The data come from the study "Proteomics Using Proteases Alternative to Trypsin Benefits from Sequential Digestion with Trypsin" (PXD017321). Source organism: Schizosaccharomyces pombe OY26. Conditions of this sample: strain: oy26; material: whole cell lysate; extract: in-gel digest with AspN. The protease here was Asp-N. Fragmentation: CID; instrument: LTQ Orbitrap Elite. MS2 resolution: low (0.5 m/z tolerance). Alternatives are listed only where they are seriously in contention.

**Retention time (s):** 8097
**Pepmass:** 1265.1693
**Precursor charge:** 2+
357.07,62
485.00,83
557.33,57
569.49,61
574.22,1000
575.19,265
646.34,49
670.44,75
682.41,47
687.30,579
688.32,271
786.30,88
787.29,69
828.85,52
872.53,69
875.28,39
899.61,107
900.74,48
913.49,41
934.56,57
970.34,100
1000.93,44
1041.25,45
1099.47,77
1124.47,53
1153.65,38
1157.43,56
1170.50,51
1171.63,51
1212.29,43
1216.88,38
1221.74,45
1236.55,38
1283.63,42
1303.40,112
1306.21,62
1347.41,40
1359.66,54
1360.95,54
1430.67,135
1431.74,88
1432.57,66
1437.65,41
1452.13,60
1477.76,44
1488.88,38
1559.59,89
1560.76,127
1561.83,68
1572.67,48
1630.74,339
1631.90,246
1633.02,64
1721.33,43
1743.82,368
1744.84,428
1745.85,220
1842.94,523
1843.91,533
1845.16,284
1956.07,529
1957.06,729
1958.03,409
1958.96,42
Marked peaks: y5 = 574.22 | y6 +L = 687.30 | y7 +V = 786.30 | y8 +I = 899.61 | y9 +A = 970.34 | y10 +E = 1099.47 | y12 +LF = 1359.66 | b11 = 1170.50 | b12 +L = 1283.63 | b13 +F = 1430.67 | b14 +E = 1559.59 | b15 +A = 1630.74 | b16 +I = 1743.82 | b16++ = 872.53 | b17 +V = 1842.94 | b18 +L = 1956.07 | y5 M+1 = 575.19 | y6 M+1 = 688.32 | y8 M+1 = 900.74 | b13 M+1 = 1431.74 | b15 M+1 = 1631.90 | b16 M+1 = 1744.84 | b17 M+1 = 1843.91 | b18 M+1 = 1957.06
First choice: DIGGLSKQIEELFEAIVLPMQQA
Posterior probability: 0.90
Modifications: none
Molecular formula: C113H185N27O36S
Explained intensity: 70%
Bonds covered: 8 of 22
Species: Schizosaccharomyces pombe
Precursor neutral mass: 2528.324 Da
Residues the ladder does not order: D1-E11, P19-A23